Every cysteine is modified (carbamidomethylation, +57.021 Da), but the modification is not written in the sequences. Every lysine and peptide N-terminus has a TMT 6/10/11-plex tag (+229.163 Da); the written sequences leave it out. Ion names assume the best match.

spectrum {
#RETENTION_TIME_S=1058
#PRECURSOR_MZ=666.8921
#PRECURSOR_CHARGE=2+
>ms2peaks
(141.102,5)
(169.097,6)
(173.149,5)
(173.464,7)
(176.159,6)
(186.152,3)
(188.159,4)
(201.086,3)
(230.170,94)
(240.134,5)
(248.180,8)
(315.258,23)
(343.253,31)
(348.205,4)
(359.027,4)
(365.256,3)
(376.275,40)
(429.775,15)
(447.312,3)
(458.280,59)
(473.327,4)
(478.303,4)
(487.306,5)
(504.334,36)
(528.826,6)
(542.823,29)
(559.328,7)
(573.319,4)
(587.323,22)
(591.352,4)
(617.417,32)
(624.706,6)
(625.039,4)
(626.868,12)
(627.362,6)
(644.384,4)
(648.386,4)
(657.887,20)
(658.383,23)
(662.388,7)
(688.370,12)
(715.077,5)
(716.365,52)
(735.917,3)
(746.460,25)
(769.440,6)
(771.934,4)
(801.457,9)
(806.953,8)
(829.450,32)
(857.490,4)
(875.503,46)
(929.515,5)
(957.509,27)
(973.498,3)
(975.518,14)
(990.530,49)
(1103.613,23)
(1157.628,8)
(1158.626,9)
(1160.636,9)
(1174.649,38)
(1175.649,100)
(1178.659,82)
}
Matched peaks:
- 376.28: y1
- 504.33: y2
- 617.42: y3
- 746.46: y4
- 875.50: y5
- 990.53: y6
- 343.25: b1
- 458.28: b2
- 587.32: b3
- 716.37: b4
- 829.45: b5
- 957.51: b6
- 487.31: y2-NH3
- 857.49: y5-H2O
- 973.50: y6-NH3
- 315.26: a1
- 559.33: a3
- 688.37: a4
- 801.46: a5
- 929.52: a6
- 657.89: p-H2O 2+
- 658.38: p-NH3 2+
- 230.17: cleaved tag
Peptide candidates:
1) IDEEIQK 99%
PTMs: only the fixed ones
Chemical formula: C53[13C]8H103N11[15N]2O19
Calculated mass: 1331.7702 Da
Precursor mass error: -0.4 ppm
Explained intensity: 57%
Bond coverage: 6 of 6
Protein match: Nucleoporin NUP49 (NUP49, G0S4X2)
Location: 255-261
Precursor neutral mass: 1331.770 Da

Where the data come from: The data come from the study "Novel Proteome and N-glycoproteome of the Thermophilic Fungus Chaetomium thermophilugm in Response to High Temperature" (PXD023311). The sample originates from Thermochaetoides thermophila. Conditions of this sample: strain: CGMCC 3.17990; material: mycelium; medium: CCM medium; time: 3 days growth; temperature: 30, 50 and 55 °C mixed in one TMT set; fraction: 4. Proteolysis: trypsin. Fragmentation by HCD; spectra measured on Q Exactive Plus.